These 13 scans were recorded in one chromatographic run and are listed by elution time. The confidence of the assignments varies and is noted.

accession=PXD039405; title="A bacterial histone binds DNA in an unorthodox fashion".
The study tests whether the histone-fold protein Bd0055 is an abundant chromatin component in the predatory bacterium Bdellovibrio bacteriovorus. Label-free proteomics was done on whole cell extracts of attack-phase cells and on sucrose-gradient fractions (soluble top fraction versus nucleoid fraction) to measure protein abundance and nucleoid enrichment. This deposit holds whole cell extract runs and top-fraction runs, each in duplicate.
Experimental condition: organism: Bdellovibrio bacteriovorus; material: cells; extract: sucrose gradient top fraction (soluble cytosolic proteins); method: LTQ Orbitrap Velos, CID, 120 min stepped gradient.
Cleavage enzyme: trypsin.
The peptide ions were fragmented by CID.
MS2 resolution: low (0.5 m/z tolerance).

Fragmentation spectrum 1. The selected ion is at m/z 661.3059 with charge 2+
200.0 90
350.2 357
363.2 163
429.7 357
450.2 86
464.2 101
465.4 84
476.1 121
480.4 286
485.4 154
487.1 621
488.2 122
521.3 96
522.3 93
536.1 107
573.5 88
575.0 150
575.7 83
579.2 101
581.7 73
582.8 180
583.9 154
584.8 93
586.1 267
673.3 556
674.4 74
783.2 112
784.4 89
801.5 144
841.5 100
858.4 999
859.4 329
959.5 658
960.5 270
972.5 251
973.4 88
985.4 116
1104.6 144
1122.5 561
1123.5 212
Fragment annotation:
350.2  y2
487.1  y3
586.1  y4
673.3  y5
801.5  y6
858.4  y7
429.7  y7(2+)
959.5  y8
480.4  y8(2+)
1122.5  y9
200.0  b2
363.2  b3
464.2  b4
521.3  b5
972.5  b9
841.5  y7-17
1104.6  y9-18
488.2  y3 isotope
674.4  y5 isotope
859.4  y7 isotope
960.5  y8 isotope
973.4  b9 isotope
1123.5  y9 isotope
Match: AQYTGQSVHH[Carbamidomethyl]H 65% / AQYTGQSVHHH[Carbamidomethyl] 10%
Localization is not certain.

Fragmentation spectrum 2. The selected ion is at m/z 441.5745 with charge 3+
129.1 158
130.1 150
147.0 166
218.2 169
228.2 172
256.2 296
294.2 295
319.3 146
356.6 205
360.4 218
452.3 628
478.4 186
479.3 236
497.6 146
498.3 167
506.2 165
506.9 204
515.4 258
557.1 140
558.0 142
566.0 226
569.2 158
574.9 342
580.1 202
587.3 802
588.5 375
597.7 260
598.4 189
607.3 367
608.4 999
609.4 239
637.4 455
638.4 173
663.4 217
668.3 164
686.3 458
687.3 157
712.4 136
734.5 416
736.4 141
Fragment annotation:
147.0  y1
452.3  y4
637.4  y5
319.3  y5(2+)
736.4  y6
587.3  b5
686.3  b6
515.4  b9(2+)
129.1  y1-18
498.3  b4-18
569.2  b5-18
668.3  b6-18
506.2  b9-18(2+)
294.2  y2 or b5(2+)
638.4  y5 isotope
687.3  b6 isotope
Match: ERETAVK[Carbamidomethyl]GTFK 75%

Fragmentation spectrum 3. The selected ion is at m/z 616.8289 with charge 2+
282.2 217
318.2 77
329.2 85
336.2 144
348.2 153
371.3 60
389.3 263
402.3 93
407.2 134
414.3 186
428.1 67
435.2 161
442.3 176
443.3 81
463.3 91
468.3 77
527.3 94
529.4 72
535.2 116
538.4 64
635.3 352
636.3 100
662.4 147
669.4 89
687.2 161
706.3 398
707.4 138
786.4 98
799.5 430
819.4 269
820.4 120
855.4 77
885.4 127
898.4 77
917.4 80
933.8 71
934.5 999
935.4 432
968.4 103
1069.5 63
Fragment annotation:
348.2  y3
463.3  y4
635.3  y6
318.2  y6(2+)
706.3  y7
819.4  y8
934.5  y9
414.3  b3
527.3  b4
669.4  b6
885.4  b8
917.4  y9-17
282.2  b2-17
1069.5  b10-17
636.3  y6 isotope
707.4  y7 isotope
820.4  y8 isotope
935.4  y9 isotope
Match: IK[Carbamidomethyl]DLAATDNSK 70%

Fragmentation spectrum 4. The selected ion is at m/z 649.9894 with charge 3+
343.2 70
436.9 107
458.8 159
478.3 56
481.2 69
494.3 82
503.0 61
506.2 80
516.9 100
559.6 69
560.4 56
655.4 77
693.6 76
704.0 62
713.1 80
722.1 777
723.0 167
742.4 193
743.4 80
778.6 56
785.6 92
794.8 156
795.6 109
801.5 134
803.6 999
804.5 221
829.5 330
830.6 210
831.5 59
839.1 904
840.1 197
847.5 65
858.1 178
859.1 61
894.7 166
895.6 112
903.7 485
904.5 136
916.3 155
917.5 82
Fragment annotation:
655.4  y6
742.4  y7
829.5  y8
916.3  y9
458.8  y9(2+)
494.3  y10(2+)
693.6  y13(2+)
722.1  y14(2+)
803.6  y15(2+)
839.1  y16(2+)
903.7  y17(2+)
343.2  b4
506.2  b5
847.5  b8
481.2  b9(2+)
516.9  b10(2+)
801.5  b16(2+)
858.1  b17(2+)
478.3  a5
743.4  y7 isotope
830.6  y8 isotope
917.5  y9 isotope
Match: AAEAYGK[Carbamidomethyl]VNASSSGNHISK 70%

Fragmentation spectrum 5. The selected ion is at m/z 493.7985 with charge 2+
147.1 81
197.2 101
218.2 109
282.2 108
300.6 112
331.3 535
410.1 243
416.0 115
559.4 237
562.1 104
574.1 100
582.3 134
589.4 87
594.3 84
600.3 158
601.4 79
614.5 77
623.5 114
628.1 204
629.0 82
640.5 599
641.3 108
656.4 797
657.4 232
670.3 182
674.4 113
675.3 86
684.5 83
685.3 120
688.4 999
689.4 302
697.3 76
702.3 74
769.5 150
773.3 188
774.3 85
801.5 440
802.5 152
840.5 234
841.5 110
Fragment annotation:
147.1  y1
218.2  y2
331.3  y3
559.4  y5
688.4  y6
801.5  y7
656.4  b5
769.5  b6
840.5  b7
282.2  b2-17
657.4  b5 isotope
689.4  y6 isotope
802.5  y7 isotope
841.5  b7 isotope
Match: K[Carbamidomethyl]IELDLAK 90%
Elemental formula: C44H79N11O14
Precursor error: +1.7 ppm
Explained intensity: 56%
Bonds covered: 6 of 7
Species: Bdellovibrio bacteriovorus

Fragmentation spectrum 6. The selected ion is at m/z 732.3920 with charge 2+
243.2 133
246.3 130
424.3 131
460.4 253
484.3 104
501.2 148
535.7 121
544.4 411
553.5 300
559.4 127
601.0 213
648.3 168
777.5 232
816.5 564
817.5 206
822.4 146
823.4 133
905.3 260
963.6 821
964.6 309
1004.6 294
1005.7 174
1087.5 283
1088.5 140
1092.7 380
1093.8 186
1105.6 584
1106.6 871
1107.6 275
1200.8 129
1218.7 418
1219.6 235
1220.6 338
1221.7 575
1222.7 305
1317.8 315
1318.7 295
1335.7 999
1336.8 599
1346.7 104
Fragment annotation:
246.3  y2
460.4  y4
559.4  y5
816.5  y8
963.6  y9
1092.7  y10
1221.7  y11
1335.7  y12
243.2  b2
501.2  b4
648.3  b5
777.5  b6
905.3  b8
1004.6  b9
1105.6  b10
553.5  b10(2+)
1218.7  b11
1317.8  b12
484.3  b4-17
1087.5  b10-18
817.5  y8 isotope
964.6  y9 isotope
1005.7  b9 isotope
1093.8  y10 isotope
1219.6  b11 isotope
1222.7  y11 isotope
1336.8  y12 isotope
Match: KNEEFEGAVTIVK 99%
Elemental formula: C65H106N16O22
Precursor error: +1.8 ppm
Explained intensity: 73%
Bonds covered: 11 of 12
Species: Bdellovibrio bacteriovorus

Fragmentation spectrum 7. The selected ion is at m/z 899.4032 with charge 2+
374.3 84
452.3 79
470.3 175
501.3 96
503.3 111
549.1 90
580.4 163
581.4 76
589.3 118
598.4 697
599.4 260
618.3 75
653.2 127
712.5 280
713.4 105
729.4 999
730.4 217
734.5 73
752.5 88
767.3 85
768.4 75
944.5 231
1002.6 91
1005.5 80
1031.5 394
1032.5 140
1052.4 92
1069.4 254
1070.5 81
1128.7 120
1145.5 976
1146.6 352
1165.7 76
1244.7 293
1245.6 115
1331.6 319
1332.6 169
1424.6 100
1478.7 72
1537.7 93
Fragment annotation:
374.3  y3
503.3  y4
729.4  y6
944.5  y8
1031.5  y9
1145.5  y10
1244.7  y11
1331.6  y12
1478.7  y13
653.2  b6
767.3  b7
1069.4  b10
1424.6  b13
1537.7  b14
1052.4  b10-17
730.4  y6 isotope
1032.5  y9 isotope
1070.5  b10 isotope
1146.6  y10 isotope
1245.6  y11 isotope
1332.6  y12 isotope
Match: M[Oxidation]N[Deamidated]GFSVNSTNPEEINK 98%
Elemental formula: C74H116N20O30S
Precursor error: +1.8 ppm
Explained intensity: 65%
Bonds covered: 10 of 15
Species: Bdellovibrio bacteriovorus

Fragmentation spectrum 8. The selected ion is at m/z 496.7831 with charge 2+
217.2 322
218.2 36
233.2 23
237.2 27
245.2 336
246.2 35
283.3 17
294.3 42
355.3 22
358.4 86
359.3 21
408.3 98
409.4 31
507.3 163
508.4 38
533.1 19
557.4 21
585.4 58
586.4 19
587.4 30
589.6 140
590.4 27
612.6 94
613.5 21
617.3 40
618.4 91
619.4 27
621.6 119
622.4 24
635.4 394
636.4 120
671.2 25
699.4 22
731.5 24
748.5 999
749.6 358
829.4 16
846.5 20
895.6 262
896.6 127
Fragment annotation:
294.3  y2
408.3  y3
507.3  y4
635.4  y5
748.5  y6
895.6  y7
245.2  b2
358.4  b3
585.4  b5
699.4  b6
846.5  b7
618.4  y5-17
731.5  y6-17
217.2  a2
557.4  a5
359.3  b3 isotope
409.4  y3 isotope
508.4  y4 isotope
586.4  b5 isotope
619.4  y5-17 isotope
636.4  y5 isotope
749.6  y6 isotope
896.6  y7 isotope
Match: PFIQVNFK 99%
Elemental formula: C49H73N11O11
Precursor error: +2.6 ppm
Explained intensity: 84%
Bonds covered: 7 of 7

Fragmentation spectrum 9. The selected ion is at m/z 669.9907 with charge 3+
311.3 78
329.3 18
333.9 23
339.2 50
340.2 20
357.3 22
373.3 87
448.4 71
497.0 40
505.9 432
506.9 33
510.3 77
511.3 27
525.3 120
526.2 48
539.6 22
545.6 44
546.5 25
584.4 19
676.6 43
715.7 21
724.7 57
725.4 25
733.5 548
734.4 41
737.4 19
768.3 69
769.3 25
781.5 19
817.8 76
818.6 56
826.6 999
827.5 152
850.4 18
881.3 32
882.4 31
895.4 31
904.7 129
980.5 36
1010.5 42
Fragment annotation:
373.3  y3
510.3  y4
333.9  y6(2+)
781.5  y7
895.4  y8
1010.5  y9
505.9  y9(2+)
676.6  y12(2+)
733.5  y13(2+)
826.6  y14(2+)
904.7  y16(2+)
357.3  b4
818.6  b15(2+)
339.2  b4-18
525.3  b5-18
768.3  b7-18
881.3  b8-18
980.5  b9-18
511.3  y4 isotope
526.2  b5-18 isotope
Match: EAGVWNELVN[Deamidated]NDGVHPTR 90% / EAGVWNELVNN[Deamidated]DGVHPTR 5%
Localization is not certain.
Elemental formula: C86H130N26O30
Precursor error: +2.8 ppm
Explained intensity: 78%
Bonds covered: 10 of 17
Species: Bdellovibrio bacteriovorus

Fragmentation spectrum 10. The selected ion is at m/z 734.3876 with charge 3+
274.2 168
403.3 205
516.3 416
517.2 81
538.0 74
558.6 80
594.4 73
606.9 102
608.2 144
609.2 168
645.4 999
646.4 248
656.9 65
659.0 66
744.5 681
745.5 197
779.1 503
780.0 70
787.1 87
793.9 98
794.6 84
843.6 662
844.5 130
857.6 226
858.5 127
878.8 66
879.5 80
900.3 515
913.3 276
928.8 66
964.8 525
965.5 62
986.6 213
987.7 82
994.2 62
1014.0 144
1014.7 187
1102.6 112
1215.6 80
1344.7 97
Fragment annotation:
274.2  y2
403.3  y3
516.3  y4
645.4  y5
744.5  y6
857.6  y7
986.6  y8
606.9  y10(2+)
878.8  y14(2+)
928.8  y15(2+)
994.2  y16(2+)
1102.6  b9
1215.6  b10
608.2  b10(2+)
1344.7  b11
779.1  b13(2+)
843.6  b14(2+)
900.3  b15(2+)
964.8  b16(2+)
1014.0  b17(2+)
517.2  y4 isotope
646.4  y5 isotope
745.5  y6 isotope
858.5  y7 isotope
987.7  y8 isotope
Match: VDMVDDK[Carbamidomethyl]ELLELVELEVR 60%

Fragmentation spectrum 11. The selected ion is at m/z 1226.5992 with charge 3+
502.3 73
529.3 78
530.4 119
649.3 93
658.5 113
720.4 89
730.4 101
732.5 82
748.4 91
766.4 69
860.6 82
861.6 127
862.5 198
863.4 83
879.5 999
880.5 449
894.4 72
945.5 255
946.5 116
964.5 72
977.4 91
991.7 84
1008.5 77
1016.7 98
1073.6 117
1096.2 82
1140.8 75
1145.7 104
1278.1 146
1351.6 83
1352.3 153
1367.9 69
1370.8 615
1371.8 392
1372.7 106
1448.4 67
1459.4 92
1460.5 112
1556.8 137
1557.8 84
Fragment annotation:
720.4  y6
1073.6  y11
1370.8  y14
1556.8  y15
1351.6  y25(2+)
1459.4  y27(2+)
862.5  b8
977.4  b9
1145.7  b20-18(2+)
945.5  y9 or b17(2+)
1016.7  y19(2+) or y10
863.4  b8 isotope
1371.8  y14 isotope
1557.8  y15 isotope
Match: MPNFTAVTDFPLNPTGK[Carboxymethyl]TMWPEAGAPGAFIAVDR 35%

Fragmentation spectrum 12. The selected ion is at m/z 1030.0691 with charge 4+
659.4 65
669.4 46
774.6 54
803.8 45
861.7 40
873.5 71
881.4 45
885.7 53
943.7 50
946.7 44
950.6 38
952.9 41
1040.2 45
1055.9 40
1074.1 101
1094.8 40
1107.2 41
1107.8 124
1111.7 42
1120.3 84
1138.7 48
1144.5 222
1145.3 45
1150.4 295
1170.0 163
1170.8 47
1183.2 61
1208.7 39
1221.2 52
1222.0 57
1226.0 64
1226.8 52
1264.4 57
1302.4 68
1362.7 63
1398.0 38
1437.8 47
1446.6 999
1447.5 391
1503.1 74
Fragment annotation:
659.4  y5
774.6  y6
873.5  y7
861.7  y15(2+)
1120.3  y19(2+)
1170.0  y20(2+)
1398.0  y26(2+)
1446.6  y27(2+)
1503.1  y28(2+)
1074.1  y30(3+)
1150.4  y32(3+)
669.4  b6
1226.0  b11
1208.7  b11-17
1226.8  b11 isotope
Match: LVNENVQTTLIPAGGSAIVEFKLDTTGTFILVDHSIFR selected as M+1 75%

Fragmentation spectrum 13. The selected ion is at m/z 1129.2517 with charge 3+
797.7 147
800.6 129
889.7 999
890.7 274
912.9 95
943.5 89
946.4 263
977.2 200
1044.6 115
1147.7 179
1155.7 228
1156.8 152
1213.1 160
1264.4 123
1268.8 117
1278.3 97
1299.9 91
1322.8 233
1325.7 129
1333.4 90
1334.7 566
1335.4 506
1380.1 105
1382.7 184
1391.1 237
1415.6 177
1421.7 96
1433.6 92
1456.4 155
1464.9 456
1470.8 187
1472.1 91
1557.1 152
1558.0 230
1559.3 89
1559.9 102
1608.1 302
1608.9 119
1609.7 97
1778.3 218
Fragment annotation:
800.6  y8
1155.7  y11
1268.8  y12
889.7  y18(2+)
946.4  y19(2+)
1213.1  y23(2+)
1334.7  y25(2+)
1464.9  y27(2+)
977.2  y27(3+)
1558.0  b29(2+)
1147.7  y22-18(2+)
943.5  b8-18
1470.8  b27-18(2+)
Match: NTELFLNELEQ[Deamidated]YIPAGANVLFAHLMAGGVPR 35% / NTELFLNELEQYIPAGAN[Deamidated]VLFAHLMAGGVPR 35% / NTELFLN[Deamidated]ELEQYIPAGANVLFAHLMAGGVPR 5%
Localization is not certain.